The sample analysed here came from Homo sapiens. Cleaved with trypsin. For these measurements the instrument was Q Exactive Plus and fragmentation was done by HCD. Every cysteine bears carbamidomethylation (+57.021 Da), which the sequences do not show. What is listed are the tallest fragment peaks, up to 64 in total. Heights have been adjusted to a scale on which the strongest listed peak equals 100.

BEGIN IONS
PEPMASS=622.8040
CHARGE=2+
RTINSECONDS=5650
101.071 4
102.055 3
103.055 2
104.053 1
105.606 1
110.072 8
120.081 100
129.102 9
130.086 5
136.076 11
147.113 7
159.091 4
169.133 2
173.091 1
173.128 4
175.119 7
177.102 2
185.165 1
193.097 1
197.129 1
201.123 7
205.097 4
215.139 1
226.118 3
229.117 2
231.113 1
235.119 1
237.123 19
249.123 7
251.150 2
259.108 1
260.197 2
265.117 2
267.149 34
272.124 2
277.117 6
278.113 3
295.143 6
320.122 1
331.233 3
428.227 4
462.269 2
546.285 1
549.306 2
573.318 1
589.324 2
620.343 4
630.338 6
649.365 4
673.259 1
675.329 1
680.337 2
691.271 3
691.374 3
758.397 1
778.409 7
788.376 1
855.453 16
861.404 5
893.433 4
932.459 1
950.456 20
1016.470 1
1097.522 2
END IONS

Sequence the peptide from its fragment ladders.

The neutral mass of the precursor (m/z 622.8040, 2+) is 1243.593 Da.

The y series is read from the C-terminus and starts from water plus a proton (19.018):
y1 147.113: +128.095 = K
y2 260.197: +113.084 = L/I
y3 331.233: +71.036 = A
y4 462.269: +131.036 = M
y5 549.306: +87.037 = S
y6 620.343: +71.037 = A
y7 691.374: +71.031 = A
y8 778.409: +87.035 = S
y9 893.433: +115.024 = D
y10 950.456: +57.023 = G
y11 1097.522: +147.066 = F
Whole peptide (MH+) minus the last y ion: 147.08 = F

The matching sequence is FFGDSAASMAIK, which has a calculated mass of 1243.591 Da. The mass differences alone cannot distinguish L from I.

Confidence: 0.99
Fragment annotation: 104.053: M immonium, 120.081: F immonium, 129.102: y1-H2O, 130.086: y1-NH3, 147.113: y1, 177.102: int FG-CO, 205.097: int FG, 260.197: y2, 267.149: a2, 295.143: b2, 320.122: int FGD, 331.233: y3, 462.269: y4, 549.306: y5, 620.343: y6, 691.374: y7, 778.409: y8, 893.433: y9, 932.459: y10-H2O, 950.456: y10, 1097.522: y11